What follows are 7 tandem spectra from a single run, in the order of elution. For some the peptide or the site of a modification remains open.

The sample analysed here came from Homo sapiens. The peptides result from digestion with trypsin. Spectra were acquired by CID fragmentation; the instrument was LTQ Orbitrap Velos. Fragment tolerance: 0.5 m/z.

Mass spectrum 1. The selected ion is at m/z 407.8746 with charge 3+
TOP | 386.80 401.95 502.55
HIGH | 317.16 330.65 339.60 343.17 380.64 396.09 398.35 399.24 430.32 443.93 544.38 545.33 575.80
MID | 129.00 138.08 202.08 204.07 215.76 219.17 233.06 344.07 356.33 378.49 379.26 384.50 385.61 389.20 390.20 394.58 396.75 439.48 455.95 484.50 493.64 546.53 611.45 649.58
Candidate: AM(+15.99)TKDN(+0.98)NLLGK
Confidence: 0.65
Next best: AM(+15.99)TKDNN(+0.98)LLGK (0.30)
Observed mass: 1220.602 Da
Ion assignments (first sequence): 129.00 [y1-18], 204.07 [y2], 215.76 [y4^2 or b4-18^2], 219.17 [b2], 317.16 [y3], 330.65 [y6^2 or b6-18^2], 339.60 [b6^2], 384.50 [y10^3], 396.75 [b7^2], 401.95 [p-18^3], 430.32 [y4], 502.55 [y9^2], 544.38 [y5], 575.80 [y10^2]

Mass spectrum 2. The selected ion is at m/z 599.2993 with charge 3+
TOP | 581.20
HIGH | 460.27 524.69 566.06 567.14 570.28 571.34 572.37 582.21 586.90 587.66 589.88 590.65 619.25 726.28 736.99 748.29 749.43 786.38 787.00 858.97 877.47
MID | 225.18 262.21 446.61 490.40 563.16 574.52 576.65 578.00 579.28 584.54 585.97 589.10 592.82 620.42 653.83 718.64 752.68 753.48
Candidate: SHVKEPAGLEEEEVSR
Confidence: 0.99
Next best: n/a
Error: +0.7 ppm
Bond coverage: 9 of 15
Observed mass: 1794.876 Da
Order not fixed by the main ion series: S1-H2, K4-E5, P6-L9, S15-R16
Ion assignments: 225.18 [b2], 262.21 [y2], 460.27 [b9^2], 490.40 [y4], 563.16 [b5-18], 581.20 [b5], 582.21 [b5 isotope], 589.10 [b11^2], 619.25 [y5], 620.42 [y5 isotope], 653.83 [b12^2], 718.64 [b13^2], 736.99 [y13^2], 748.29 [y6], 786.38 [y14^2], 877.47 [y7]

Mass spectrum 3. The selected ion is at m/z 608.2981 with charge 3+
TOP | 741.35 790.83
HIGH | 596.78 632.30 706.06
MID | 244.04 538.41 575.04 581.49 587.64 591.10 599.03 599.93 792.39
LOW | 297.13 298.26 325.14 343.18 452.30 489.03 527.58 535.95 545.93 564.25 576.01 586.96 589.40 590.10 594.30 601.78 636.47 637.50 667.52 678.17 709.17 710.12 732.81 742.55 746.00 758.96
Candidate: NQVAM(+15.99)N(+0.98)PTNTVFDAKR
Confidence: 0.40
Next best: NQVAM(+15.99)NPTN(+0.98)TVFDAKR (0.40)
Observed mass: 1821.872 Da
Ion assignments (first sequence): 325.14 [b3-17], 575.04 [y10^2], 632.30 [y11^2], 636.47 [y5], 706.06 [y12^2], 741.35 [y13^2], 790.83 [y14^2]

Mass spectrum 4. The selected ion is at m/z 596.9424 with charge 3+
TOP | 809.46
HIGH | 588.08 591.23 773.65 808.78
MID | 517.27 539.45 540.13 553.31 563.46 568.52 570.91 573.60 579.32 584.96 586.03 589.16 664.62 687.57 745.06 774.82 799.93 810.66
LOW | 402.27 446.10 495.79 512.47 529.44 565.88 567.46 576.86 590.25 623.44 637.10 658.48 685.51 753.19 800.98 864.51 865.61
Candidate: ATAGDTHLGGEDFDNRL
Confidence: 0.99
Next best: n/a
Error: -1.2 ppm
Bond coverage: 8 of 16
Observed mass: 1787.805 Da
Order not fixed by the main ion series: T6-H7, L8-D12, F13-D14, N15-L17
Ion assignments: 402.27 [y3], 517.27 [y4 or b6], 563.46 [b12^2], 568.52 [y10^2], 573.60 [y16^3], 591.23 [p-18^3], 687.57 [y12^2], 745.06 [y13^2], 773.65 [y14^2], 808.78 [y15^2]

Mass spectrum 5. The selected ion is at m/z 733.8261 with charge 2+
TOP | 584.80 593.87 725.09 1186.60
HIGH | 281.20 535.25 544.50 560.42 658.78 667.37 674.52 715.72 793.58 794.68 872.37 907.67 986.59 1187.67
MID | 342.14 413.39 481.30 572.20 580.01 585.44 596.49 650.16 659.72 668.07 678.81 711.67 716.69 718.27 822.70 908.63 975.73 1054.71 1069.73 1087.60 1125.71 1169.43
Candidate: NQVAM(+15.99)NPTNTVFD
Confidence: 0.99
Next best: n/a
Error: -8.9 ppm
Bond coverage: 8 of 12
Observed mass: 1465.638 Da
Order not fixed by the main ion series: N1-V3, P7-T8, F12-D13
Ion assignments: 281.20 [y2], 342.14 [b3], 413.39 [b4], 481.30 [y4], 560.42 [b5], 674.52 [b6], 725.09 [p-18^2], 793.58 [y7], 794.68 [y7 isotope], 872.37 [b8], 907.67 [y8], 908.63 [y8 isotope], 986.59 [b9], 1054.71 [y9], 1069.73 [b10-18], 1087.60 [b10], 1125.71 [y10], 1169.43 [b11-17], 1186.60 [b11], 1187.67 [b11 isotope]

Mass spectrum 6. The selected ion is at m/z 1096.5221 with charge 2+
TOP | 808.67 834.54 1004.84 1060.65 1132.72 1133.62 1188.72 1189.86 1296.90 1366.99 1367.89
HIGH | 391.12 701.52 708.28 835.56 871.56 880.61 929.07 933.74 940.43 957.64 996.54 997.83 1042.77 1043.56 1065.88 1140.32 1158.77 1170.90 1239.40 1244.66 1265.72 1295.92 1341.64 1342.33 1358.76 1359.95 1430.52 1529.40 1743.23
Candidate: SINPDEAVAYGAAVQAAILM(+15.99)GD
Confidence: 0.85
Next best: n/a
Error: -7.8 ppm
Bond coverage: 6 of 21
Observed mass: 2191.030 Da
Order not fixed by the main ion series: S1-V8, G11-A12, Q15-D22
Ion assignments: 834.54 [y8], 835.56 [y8 isotope], 880.61 [b9-17], 933.74 [y9], 1004.84 [y10], 1060.65 [b10], 1132.72 [y12], 1133.62 [y12 isotope], 1188.72 [b12], 1189.86 [b12 isotope], 1295.92 [y13], 1341.64 [b14-17], 1358.76 [b14], 1366.99 [y14], 1367.89 [y14 isotope]

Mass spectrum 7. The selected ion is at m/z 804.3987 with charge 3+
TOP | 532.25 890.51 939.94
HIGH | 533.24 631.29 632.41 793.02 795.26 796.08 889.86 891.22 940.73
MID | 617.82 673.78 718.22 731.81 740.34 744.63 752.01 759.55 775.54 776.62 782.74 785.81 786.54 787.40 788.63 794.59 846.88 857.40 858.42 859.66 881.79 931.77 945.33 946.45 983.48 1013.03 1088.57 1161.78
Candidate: FDGALN(+0.98)VDLTEFQTNLVPYPR isolated at M+1
Confidence: 0.85
Next best: FDGALNVDLTEFQTN(+0.98)LVPYPR isolated at M+1 (0.05)
Bond coverage: 6 of 20
Observed mass: 2410.174 Da (M+1 peak)
Order not fixed by the main ion series: F1-V7, D8-E11, F12-T14, P18-R21
Ion assignments (first sequence): 532.25 [y4], 533.24 [y4 isotope], 617.82 [y10^2], 631.29 [y5], 718.22 [b7], 744.63 [y6], 776.62 [b14^2], 846.88 [y14^2], 890.51 [b16^2], 939.94 [b17^2]